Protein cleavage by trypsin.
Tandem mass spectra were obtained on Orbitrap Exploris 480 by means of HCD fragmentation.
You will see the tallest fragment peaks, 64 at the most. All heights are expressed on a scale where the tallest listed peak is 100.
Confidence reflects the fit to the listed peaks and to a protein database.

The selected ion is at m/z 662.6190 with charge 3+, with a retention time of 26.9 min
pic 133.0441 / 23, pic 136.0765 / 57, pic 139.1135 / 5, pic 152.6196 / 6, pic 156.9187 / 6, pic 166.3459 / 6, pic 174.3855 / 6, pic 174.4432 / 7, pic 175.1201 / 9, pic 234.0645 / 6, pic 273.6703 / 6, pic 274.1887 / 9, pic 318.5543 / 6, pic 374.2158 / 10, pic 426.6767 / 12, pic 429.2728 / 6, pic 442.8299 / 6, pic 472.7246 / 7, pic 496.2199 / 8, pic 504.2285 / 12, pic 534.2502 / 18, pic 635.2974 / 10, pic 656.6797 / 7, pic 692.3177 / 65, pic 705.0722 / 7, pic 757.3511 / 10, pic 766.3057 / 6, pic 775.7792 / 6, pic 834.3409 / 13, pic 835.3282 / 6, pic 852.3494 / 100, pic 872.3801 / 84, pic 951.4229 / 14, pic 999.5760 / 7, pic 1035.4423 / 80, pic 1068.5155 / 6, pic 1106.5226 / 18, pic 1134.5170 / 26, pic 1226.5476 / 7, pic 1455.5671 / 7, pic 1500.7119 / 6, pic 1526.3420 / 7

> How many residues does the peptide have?
17 residues.

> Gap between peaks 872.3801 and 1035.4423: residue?
Gap 163.0622: tyrosine (Y), residue mass 163.0633.

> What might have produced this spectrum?
GALREDDDYVC[+57.0215]GTC[+57.0215]AQR
Confidence in the match: 99%

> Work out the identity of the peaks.
imm. C(cam) (133.04); imm. Y (136.08); y1 (175.12); y3 (374.22); y7++ (426.68); y4 (534.25); y5 (635.30); y6 (692.32); b7 (757.35); y7-H2O (834.34); y7-NH3 (835.33); y7 (852.35); b8 (872.38); y8 (951.42); b9 (1035.44); a10 (1106.52); b10 (1134.52)

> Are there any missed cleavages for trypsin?
1: after R4.

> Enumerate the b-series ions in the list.
b7, b8, b9 and b10.

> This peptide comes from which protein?
[histone H3]-trimethyl-L-lysine(4) demethylase (LOC113495873, A0A7E5VQQ5), residues 1514 to 1530.

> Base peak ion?
The peak at m/z 852.3494 is y7: the last 7 residues (CGTCAQR), charge 1+.